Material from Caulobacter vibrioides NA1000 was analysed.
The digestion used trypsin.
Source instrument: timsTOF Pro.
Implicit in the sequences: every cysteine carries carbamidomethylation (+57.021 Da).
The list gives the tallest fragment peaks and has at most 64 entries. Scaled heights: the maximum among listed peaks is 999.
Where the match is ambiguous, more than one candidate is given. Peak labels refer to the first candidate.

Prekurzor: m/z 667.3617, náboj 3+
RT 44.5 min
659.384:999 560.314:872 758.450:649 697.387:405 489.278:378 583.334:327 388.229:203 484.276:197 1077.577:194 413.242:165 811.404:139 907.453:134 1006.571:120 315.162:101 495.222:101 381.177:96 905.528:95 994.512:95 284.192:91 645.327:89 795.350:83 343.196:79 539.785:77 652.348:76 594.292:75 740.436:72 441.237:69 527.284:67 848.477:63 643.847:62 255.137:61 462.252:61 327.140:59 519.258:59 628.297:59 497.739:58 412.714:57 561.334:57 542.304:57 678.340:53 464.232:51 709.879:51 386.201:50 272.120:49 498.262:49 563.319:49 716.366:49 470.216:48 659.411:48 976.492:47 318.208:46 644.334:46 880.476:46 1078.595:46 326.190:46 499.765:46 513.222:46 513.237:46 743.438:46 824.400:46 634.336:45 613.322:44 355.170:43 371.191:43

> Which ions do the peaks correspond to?
y(4) = 388.229, y(5) +T = 489.278, y(6) +A = 560.314, y(7) +V = 659.384, y(8) +V = 758.450, y(9) +F = 905.528, y(10) +T = 1006.571, y(13)++ +PAE = 652.348, b(3) +AVL = 284.192, b(4) +E = 413.242, b(5) +A = 484.276, b(6) +V = 583.334, b(7) +N = 697.387, b(10) +PAE = 994.512, y(6)-H2O = 542.304, y(8)-H2O = 740.436, y(13)-NH3++ = 643.847, b(10)-H2O = 976.492, b(11)-H2O = 1077.577, internal VATA = 343.196, internal PAETFV = 645.327

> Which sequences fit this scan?
AVLEAVNPAETFVVATAAAR 0.99

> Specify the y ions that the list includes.
y4, y5, y6, y7, y8, y9, y10 and y13.